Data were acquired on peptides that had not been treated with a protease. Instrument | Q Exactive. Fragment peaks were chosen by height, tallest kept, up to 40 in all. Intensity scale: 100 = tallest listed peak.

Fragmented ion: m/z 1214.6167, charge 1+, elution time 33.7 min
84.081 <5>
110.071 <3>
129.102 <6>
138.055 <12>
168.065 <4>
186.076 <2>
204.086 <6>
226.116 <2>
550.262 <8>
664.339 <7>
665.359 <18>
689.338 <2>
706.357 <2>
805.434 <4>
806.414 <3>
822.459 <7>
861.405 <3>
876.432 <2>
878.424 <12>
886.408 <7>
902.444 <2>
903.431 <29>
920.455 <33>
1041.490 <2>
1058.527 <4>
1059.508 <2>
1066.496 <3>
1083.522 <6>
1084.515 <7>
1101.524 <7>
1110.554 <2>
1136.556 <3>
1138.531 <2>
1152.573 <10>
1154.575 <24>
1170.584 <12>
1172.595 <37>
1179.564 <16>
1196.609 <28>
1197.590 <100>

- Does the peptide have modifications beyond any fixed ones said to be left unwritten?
  No, none.

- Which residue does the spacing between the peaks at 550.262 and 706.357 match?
  The gap comes to 156.095. The residue that fits is arginine (R), residue mass 156.101.

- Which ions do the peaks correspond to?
  1197.590  precursor-NH3
920.455  b7
903.431  b7-NH3
1196.609  precursor-H2O
665.359  y5
878.424  y7-NH3
550.262  b4
1083.522  b8
805.434  b6
1058.527  y8
1066.496  b8-NH3
902.444  b7-H2O
689.338  b5-NH3
1041.490  y8-NH3
706.357  b5

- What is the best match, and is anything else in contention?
  RYTERVDYL - secure, 99%

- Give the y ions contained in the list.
  y5 and y8.

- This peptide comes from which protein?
  Ubiquitin carboxyl-terminal hydrolase 13 (USP13, Q92995), residues 490 to 498.